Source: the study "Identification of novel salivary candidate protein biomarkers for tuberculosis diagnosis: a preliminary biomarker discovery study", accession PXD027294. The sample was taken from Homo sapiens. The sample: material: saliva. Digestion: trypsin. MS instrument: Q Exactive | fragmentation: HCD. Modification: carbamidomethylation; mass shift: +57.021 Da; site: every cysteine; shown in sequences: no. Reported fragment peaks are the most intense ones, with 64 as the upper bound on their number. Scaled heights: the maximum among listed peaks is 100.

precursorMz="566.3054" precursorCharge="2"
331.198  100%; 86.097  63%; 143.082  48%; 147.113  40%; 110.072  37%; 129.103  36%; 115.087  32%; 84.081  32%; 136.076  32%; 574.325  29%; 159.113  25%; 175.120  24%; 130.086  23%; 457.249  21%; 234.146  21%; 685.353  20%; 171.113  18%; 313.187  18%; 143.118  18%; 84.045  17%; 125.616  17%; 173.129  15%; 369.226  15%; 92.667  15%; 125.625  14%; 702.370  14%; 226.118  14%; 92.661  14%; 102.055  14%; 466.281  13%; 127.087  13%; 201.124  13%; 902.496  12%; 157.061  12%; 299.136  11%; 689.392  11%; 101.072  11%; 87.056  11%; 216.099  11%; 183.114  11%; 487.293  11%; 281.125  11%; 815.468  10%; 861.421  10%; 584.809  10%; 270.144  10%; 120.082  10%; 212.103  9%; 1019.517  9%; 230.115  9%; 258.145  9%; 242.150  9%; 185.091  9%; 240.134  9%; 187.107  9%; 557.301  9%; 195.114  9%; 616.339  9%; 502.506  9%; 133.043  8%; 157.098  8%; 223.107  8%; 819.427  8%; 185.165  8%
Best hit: AASSLQSGVPSK
How sure: secure
Could also be: none
Calculated mass: 1130.5932 Da
Explained intensity: 58%
Measured neutral mass: 1130.596 Da
Peaks accounted for: Imm-Q-NH3 (84.05), Imm-K-NH3 (84.08), Imm-L/I (86.10), Imm-Q (101.07), a2+ (115.09), y1-H2O+ (129.10), y1-NH3+ (130.09), b2+ (143.08), y1+ (147.11), int(GV) (157.10), int(SL-CO) (173.13), int(SL-H2O) (183.11), int(PS) (185.09), int(SL) (201.12), b3-H2O+ (212.10), int(QS) (216.10), b3+ (230.12), y2+ (234.15), int(LQ) (242.15), b4-H2O+ (299.14), y3-H2O+ (313.19), y3+ (331.20), y5+ (487.29), parent-H2O++ (557.30), y6+ (574.33), y7-NH3+ (685.35), y7+ (702.37), y8+ (815.47), y9+ (902.50)